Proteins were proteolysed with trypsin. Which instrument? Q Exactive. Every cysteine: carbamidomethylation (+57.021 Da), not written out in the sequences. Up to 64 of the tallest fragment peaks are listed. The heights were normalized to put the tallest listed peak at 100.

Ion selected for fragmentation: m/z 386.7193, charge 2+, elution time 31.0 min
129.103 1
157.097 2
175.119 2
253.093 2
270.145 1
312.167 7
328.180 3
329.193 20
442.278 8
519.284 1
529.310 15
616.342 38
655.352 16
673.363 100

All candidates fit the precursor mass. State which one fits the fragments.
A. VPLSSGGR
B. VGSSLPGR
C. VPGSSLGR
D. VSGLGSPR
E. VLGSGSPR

Option B. How many b and y ions match? 2 for A, 7 for B, 3 for C, 3 for D and 2 for E.

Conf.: 99%
Peak annotations: 175.119 y1; 329.193 y3; 442.278 y4; 529.310 y5; 616.342 y6; 673.363 y7; 157.097 b2; 312.167 y3-NH3; 655.352 y7-H2O; 328.180 y7-H2O(2+); 129.103 a2